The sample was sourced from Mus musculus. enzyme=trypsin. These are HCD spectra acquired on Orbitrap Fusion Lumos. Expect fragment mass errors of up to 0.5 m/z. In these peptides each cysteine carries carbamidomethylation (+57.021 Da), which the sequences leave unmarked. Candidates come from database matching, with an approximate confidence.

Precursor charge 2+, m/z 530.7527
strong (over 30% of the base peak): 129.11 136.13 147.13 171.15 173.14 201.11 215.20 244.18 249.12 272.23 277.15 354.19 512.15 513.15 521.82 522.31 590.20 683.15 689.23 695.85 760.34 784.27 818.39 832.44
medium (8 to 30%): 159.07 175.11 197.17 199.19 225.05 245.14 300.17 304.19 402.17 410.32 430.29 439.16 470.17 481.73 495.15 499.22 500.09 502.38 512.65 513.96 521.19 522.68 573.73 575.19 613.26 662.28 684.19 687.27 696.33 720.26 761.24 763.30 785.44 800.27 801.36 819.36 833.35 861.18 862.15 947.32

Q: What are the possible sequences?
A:
1. ELEVCADPK, high, 99%

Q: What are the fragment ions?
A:
y1-H2O 129.11
y1 147.13
a2 215.20
b2-H2O 225.05
y2 244.18
b3-H2O 354.19
y4 430.29
precursor-H2O++ 521.82
y5 590.20
b5-H2O 613.26
y6 689.23
y7-NH3 801.36
y7 818.39
y7 isotope 819.36

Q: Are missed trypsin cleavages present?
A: No, none.

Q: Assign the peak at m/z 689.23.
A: m/z: 689.23 | Ion: y6 | Description: the last 6 residues (VCADPK), charge 1+